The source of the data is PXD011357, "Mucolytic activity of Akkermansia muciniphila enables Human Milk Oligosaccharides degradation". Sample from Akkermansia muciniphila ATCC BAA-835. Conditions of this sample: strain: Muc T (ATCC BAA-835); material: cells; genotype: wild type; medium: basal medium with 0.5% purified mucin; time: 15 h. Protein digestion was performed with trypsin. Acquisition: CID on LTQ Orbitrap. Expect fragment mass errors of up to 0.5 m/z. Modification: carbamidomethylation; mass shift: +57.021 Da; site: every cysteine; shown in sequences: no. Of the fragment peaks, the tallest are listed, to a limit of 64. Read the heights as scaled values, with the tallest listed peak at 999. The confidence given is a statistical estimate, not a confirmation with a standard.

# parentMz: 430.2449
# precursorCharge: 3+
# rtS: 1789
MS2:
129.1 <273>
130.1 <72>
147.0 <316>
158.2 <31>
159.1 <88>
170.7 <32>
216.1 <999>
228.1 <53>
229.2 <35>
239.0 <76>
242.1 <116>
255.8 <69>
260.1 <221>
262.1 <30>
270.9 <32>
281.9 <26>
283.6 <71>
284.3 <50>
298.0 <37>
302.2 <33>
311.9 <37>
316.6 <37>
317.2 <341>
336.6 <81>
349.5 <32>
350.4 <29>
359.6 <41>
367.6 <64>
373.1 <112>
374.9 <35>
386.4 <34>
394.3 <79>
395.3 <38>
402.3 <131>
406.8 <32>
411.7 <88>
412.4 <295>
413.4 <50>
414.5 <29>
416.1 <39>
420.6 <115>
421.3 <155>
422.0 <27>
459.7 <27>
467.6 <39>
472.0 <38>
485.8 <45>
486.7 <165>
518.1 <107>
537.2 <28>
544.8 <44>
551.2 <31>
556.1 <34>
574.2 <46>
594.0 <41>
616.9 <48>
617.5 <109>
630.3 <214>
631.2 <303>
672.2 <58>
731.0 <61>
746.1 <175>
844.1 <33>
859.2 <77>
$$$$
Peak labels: 129.1 = y1-H2O, 147.0 = y1, 159.1 = y3++, 216.1 = y4++, 242.1 = y2-H2O or b2-H2O, 260.1 = y2 or b2, 317.2 = y3, 336.6 = y6++, 421.3 = b7-H2O++, 486.7 = b8++, 518.1 = b4, 672.2 = y6, 746.1 = b6, 859.2 = b7
Leading candidate: KMEEVEIIGIK (prob. 99%)
Calculated mass: 1287.7108 Da; Precursor mass error: +1.6 ppm; Cleavages seen: 6 of 10; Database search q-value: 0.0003; Protein's organism: Akkermansia muciniphila